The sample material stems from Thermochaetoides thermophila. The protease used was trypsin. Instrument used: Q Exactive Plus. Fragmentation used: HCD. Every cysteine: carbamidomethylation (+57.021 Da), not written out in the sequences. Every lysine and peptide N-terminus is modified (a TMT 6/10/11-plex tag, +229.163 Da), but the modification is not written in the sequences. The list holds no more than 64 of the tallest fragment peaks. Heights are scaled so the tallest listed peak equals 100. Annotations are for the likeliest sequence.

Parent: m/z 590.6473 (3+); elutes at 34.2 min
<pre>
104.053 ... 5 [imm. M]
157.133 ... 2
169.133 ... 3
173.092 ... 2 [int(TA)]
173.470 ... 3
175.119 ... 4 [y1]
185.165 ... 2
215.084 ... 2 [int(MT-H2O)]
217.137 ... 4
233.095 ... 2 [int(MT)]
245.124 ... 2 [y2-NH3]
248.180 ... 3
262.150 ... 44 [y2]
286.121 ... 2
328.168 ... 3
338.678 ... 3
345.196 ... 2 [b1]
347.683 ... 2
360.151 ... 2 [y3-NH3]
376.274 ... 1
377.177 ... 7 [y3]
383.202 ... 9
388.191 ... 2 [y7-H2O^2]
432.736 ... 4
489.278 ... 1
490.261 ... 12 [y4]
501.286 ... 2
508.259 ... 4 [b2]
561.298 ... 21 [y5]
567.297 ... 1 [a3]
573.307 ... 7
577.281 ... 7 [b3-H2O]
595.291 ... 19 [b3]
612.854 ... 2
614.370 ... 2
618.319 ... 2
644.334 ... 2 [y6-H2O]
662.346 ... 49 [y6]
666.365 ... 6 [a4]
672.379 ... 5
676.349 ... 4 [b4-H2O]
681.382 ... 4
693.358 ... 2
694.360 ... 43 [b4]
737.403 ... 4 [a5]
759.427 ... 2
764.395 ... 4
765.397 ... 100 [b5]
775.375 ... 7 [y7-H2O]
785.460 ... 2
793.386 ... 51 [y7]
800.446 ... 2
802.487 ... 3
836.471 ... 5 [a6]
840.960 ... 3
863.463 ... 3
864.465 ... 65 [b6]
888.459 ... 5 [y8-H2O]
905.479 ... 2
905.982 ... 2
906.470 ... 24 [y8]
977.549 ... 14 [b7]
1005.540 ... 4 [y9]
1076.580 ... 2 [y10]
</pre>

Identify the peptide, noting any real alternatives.
DYSVAVLMTALDSR 99%

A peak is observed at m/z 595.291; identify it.
You are looking at b3 at m/z 595.291, which corresponds to the first 3 residues (DYS), charge 1+.

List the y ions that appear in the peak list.
y1, y2, y3, y4, y5, y6, y7, y8, y9 and y10.